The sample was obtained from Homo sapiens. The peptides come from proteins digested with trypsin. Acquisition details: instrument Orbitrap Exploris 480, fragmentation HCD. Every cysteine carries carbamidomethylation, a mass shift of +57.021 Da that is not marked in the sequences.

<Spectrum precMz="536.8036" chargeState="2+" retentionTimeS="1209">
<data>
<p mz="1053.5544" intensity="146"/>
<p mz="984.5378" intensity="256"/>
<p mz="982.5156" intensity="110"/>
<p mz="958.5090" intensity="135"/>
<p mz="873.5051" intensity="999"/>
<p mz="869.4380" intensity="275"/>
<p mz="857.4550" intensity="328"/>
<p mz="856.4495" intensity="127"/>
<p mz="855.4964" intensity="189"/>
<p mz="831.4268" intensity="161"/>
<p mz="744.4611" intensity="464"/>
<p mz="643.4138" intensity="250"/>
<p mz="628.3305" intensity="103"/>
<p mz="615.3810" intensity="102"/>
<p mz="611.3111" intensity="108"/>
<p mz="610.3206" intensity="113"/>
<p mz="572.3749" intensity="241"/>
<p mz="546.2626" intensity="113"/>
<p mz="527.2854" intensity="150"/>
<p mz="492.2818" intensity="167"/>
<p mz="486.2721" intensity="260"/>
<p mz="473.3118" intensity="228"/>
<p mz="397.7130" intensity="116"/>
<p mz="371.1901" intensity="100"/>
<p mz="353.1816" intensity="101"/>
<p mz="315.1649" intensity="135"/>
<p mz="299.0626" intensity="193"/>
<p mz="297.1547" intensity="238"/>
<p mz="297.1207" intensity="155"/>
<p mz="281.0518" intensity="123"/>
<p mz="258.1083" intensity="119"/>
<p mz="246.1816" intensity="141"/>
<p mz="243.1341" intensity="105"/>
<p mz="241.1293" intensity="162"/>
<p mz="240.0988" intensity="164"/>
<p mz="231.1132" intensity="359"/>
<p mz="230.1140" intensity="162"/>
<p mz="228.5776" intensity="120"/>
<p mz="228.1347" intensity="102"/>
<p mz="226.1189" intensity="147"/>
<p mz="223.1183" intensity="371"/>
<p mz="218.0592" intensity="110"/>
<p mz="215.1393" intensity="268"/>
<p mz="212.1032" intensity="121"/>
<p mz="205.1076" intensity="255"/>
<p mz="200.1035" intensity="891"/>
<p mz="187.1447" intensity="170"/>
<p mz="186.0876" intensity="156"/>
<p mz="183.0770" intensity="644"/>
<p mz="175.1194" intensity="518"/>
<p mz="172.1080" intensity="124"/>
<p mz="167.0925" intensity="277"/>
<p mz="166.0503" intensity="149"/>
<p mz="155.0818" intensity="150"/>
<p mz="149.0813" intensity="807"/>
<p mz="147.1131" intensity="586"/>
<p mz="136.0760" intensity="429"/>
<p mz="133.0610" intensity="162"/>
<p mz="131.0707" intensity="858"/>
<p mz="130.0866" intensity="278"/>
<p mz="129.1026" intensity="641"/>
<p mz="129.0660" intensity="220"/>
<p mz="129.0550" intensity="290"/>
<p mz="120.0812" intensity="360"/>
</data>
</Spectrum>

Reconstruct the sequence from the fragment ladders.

Taking the precursor at m/z 536.8036 with its charge of 2+, we get a neutral mass of 1071.593 Da.

From a start of water plus a proton (19.018), the y ions read from the C-terminal end:
y1 147.1131: +128.0953 = K
y2 246.1816: +99.0685 = V
y4 473.3118: +227.1302 = a gap, perhaps A + R, or L/I + N, or Q + V
y5 572.3749: +99.0631 = V
y6 643.4138: +71.0389 = A
y7 744.4611: +101.0473 = T
y8 873.5051: +129.0440 = E
Last y ion to MH+: 199.09 = a gap, perhaps A + Q

Sequence with mass gaps: [199.09]ETAV[227.1302]VK.

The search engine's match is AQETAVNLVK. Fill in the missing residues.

AQ accounts for the 199.09 gap (calc. 199.096).
NL accounts for the 227.1302 gap (calc. 227.127).
Total: 1071.592 Da calculated, 1071.593 Da from the precursor.

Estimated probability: 0.99
Peak identities: y1-H2O = 129.1026 | y1-NH3 = 130.0866 | y1 = 147.1131 | a2 = 172.1080 | b2-NH3 = 183.0770 | b2 = 200.1035 | y2 = 246.1816 | y4 = 473.3118 | y9-H2O^2 = 492.2818 | y5 = 572.3749 | y6 = 643.4138 | y7 = 744.4611 | y8-H2O = 855.4964 | y8 = 873.5051 | y9-NH3 = 984.5378